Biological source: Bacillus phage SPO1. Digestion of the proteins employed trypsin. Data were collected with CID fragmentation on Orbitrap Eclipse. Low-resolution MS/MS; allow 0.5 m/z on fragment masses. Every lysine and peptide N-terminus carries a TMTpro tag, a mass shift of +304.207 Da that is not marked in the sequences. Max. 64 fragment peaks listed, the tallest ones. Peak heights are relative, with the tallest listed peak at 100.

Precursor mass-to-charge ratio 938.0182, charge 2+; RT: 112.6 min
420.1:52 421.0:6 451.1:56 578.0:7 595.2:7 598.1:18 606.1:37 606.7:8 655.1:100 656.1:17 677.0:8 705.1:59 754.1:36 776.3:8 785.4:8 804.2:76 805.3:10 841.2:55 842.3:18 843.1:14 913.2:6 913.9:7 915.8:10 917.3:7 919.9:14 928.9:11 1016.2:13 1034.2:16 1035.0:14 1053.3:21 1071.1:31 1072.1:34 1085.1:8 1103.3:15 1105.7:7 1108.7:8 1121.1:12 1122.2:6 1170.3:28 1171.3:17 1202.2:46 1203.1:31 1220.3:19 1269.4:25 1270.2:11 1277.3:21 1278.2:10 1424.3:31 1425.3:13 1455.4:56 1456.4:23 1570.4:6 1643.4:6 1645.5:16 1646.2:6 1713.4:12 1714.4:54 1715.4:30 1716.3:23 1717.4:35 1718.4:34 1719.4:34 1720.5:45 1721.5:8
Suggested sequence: DGEVVETSVGFK (very strong)
Formula: C71[13C]14H137N15[15N]4O27
Calculated monoisotopic mass: 1874.0282 Da
Intensity explained: 69%
Neutral mass: 1874.022 Da
Order taken from the database: G2-E3, E6-T7
What each peak is: y1 +K 451.1, y2 +F 598.1, y3 +G 655.1, y4 +V 754.1, y5 +S 841.2, y7 +ET 1071.1, y8 +V 1170.3, y9 +V 1269.4, y11 +GE 1455.4, b1 +D 420.1, b3 +GE 606.1, b4 +V 705.1, b5 +V 804.2, b7 +ET 1034.2, b8 +S 1121.1, b9 +V 1220.3, b10 +G 1277.3, b11 +F 1424.3, y7-H2O 1053.3, b7-H2O 1016.2, b8-H2O 1103.3, b9-H2O 1202.2, a3 578.0, a4 677.0, a5 776.3, precursor-H2O++ 928.9, b1 isotope 421.0, y3 isotope 656.1, b5 isotope 805.3, y5 isotope 842.3, b8 isotope 1122.2, y8 isotope 1171.3, b9-H2O isotope 1203.1, y9 isotope 1270.2, b10 isotope 1278.2, b11 isotope 1425.3, y11 isotope 1456.4